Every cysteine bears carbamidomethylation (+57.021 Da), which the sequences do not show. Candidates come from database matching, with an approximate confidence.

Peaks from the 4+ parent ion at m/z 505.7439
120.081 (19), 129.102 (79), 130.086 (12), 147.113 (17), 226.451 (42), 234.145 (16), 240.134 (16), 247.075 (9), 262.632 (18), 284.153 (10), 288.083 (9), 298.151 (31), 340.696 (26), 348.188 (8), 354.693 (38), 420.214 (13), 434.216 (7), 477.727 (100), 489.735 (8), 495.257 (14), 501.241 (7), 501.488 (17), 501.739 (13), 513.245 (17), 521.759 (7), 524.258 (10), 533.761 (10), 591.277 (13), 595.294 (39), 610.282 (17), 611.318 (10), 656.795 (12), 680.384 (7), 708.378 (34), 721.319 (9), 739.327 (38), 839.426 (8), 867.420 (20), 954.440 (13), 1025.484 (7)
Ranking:
#1 HRTEALMDAQKEDFNSK: almost certain
Mods: none
Calculated mass: 2018.9480 Da
Cleavages seen: 13 of 16
Species: Homo sapiens
Ions assigned: {"477.727": "b8++", "129.102": "y1-H2O", "595.294": "b5", "354.693": "b6++", "739.327": "y6", "708.378": "b6", "298.151": "b5++", "867.420": "y7", "120.081": "F immonium", "262.632": "b4++", "501.488": "prec-NH3++++", "610.282": "y5", "513.245": "b9++", "147.113": "y1", "234.145": "y2", "495.257": "y4", "954.440": "b8", "501.739": "prec-NH3++++ 13C", "591.277": "y10++", "420.214": "b7++", "656.795": "y11++", "130.086": "y1-NH3", "533.761": "y9++", "524.258": "b4", "721.319": "y6-H2O", "247.075": "int(MD)", "489.735": "y8-NH3++", "348.188": "y3", "839.426": "b7", "680.384": "a6", "1025.484": "b9", "434.216": "y7++", "501.241": "prec-H2O++++"}

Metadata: Organism(s): Homo sapiens. Recorded for this sample: material: decellularized placental extracellular matrix. The enzyme used for digestion was trypsin. Spectrometer: Orbitrap Exploris 480.